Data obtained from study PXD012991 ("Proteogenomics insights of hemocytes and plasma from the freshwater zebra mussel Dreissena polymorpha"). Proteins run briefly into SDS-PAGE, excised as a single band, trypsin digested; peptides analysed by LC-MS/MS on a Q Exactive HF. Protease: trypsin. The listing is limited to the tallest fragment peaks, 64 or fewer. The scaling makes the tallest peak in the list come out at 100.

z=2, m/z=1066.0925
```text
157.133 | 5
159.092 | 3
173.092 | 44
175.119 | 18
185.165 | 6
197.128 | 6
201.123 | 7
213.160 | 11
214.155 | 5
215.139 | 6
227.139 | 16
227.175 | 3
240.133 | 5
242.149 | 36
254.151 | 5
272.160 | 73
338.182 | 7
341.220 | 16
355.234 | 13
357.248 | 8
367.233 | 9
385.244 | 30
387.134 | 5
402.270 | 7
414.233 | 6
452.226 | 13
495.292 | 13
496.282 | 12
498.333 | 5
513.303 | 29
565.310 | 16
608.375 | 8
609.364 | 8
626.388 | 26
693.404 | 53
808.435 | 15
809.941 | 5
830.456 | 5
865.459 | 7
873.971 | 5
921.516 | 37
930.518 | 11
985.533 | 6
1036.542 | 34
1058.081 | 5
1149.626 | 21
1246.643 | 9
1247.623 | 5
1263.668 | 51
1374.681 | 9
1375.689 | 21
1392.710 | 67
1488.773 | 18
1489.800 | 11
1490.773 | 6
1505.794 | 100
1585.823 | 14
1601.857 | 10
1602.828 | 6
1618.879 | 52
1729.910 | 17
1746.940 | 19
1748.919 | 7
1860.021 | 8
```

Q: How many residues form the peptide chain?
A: A total of 18 residues.

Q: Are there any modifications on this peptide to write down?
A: The answer is no.

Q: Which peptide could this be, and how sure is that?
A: TAVLQIIENLDIDKLNYR
Posterior probability: 99%

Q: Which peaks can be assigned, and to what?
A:
y1 175.12
y2 338.18
y3 452.23
y4 565.31
y5 693.40
y6 808.44
y7 921.52
y8 1036.54
y9 1149.63
y10 1263.67
y11 1392.71
y12 1505.79
y13 1618.88
y13++ 809.94
y14 1746.94
y14++ 873.97
y15 1860.02
y15++ 930.52
b2 173.09
b3 272.16
b4 385.24
b5 513.30
b6 626.39
y10-NH3 1246.64
y11-NH3 1375.69
y12-NH3 1488.77
y13-NH3 1601.86
y14-NH3 1729.91
y14-NH3++ 865.46
b3-H2O 254.15
b4-H2O 367.23
b5-H2O 495.29
b6-H2O 608.38
b6-NH3 609.36
a4 357.25
internal VL-CO 185.17
internal VL 213.16
internal LQ-CO 214.16
internal II 227.18
internal LQ 242.15
internal VLQ 341.22
internal LQI 355.23